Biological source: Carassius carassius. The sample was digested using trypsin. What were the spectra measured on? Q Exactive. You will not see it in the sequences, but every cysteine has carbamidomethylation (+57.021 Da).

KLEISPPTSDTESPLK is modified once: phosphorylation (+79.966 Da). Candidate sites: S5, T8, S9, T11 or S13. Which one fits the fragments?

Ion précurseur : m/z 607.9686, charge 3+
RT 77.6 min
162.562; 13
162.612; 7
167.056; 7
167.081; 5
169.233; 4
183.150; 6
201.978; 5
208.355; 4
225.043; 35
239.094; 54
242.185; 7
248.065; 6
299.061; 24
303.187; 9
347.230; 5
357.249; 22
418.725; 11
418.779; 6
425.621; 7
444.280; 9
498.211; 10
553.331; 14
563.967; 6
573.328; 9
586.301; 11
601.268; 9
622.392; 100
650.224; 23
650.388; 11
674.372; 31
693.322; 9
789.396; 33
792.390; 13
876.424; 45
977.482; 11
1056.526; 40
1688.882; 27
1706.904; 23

The site of modification is S5; the peptide is KLEIS(ph)PPTSDTESPLK. A fit to y11^2 at 586.301 and y9 at 977.482 is obtained with S5 and not with T8. The evidence from y11^2 at 586.301, y8 at 876.424 and y9 at 977.482 fits S5 and not S9. Ion evidence (y11^2 at 586.301, y6 at 674.372 and y8 at 876.424) fits S5, not T11.

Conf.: high
Peak labels: b2 = 242.19 | y3 = 357.25 | y4 = 444.28 | b5-98 = 553.33 | y5 = 573.33 | y11^2 = 586.30 | b6-98 = 650.39 | y6 = 674.37 | y7 = 789.40 | y8 = 876.42 | y9 = 977.48 | y10-18 = 1056.53